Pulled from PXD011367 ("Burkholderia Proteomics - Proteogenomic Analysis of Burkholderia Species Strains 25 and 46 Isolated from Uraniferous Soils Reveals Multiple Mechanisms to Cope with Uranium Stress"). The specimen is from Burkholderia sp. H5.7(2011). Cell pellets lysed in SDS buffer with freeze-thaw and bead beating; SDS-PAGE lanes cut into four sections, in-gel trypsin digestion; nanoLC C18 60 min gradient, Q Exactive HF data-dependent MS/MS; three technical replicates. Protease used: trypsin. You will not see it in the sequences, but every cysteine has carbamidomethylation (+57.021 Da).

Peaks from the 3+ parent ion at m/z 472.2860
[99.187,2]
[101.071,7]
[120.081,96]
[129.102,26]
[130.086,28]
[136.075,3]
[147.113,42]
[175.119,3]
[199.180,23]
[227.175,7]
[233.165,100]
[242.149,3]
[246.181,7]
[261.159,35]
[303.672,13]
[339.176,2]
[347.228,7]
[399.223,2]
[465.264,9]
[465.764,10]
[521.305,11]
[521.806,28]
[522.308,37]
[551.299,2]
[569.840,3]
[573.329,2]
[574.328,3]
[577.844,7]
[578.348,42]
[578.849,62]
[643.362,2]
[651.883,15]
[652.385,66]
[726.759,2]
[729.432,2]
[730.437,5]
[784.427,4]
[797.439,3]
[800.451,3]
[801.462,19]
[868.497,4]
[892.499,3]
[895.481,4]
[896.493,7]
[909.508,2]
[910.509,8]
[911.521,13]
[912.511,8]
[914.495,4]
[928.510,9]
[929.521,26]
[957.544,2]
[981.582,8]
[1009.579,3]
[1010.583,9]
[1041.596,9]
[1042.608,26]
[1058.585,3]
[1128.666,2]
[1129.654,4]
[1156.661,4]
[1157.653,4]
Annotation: 147.113 [y1]; 246.181 [y2]; 347.228 [y3]; 573.329 [y5]; 729.432 [y6]; 800.451 [y7]; 928.510 [y8]; 1041.596 [y9]; 521.305 [y9++]; 577.844 [y10++]; 261.159 [b2]; 129.102 [y1-H2O]; 130.086 [y1-NH3]; 910.509 [y8-H2O]; 233.165 [a2]; 199.180 [internal-IL-CO]; 227.175 [internal-IL]; 242.149 [internal-LQ]; 101.071 [Q immonium]; 120.081 [F immonium]
Call: IFILQARPETVK
Chance of being right: 99%
Not ruled out: none found
Mods: none
Error: +1.3 ppm
Matched intensity: 48%
Measured neutral mass: 1413.836 Da